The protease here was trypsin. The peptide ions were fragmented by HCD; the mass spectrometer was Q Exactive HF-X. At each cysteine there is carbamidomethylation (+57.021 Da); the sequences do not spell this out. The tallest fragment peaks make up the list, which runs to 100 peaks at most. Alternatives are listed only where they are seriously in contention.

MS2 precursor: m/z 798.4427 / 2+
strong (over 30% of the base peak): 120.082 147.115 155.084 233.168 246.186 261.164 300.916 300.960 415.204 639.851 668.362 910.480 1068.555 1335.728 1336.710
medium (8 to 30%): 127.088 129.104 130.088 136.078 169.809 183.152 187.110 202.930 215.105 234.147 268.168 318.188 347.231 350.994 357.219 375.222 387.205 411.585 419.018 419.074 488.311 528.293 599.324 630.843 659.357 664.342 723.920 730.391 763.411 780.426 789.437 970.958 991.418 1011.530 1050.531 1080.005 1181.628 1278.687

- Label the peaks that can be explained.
  imm. F: 120.082
int. GP-CO: 127.088
y1-H2O: 129.104
y1-NH3: 130.088
y1: 147.115
int. GP: 155.084
a2: 233.168
y2: 234.147
b2: 261.164
int. IGP: 268.168
b3: 318.188
y3: 347.231
y12-H2O++: 630.843
y12++: 639.851
y13-H2O++: 659.357
y6: 664.342
y13++: 668.362
y7: 763.411
precursor-H2O++: 789.437
y8: 910.480
y9: 1011.530
y10-H2O: 1050.531
y10: 1068.555
y11: 1181.628
y12: 1278.687
y13: 1335.728

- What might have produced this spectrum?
  FIGPLGTFVGEMISK
Reliability: 0.99

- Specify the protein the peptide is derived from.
  PTS beta-glucoside transporter subunit EIIBCA (CNY62_04810, A0A1D2LFM2, Brochothrix thermosphacta), residues 261 to 275 (other genes whose proteins hold it: 1).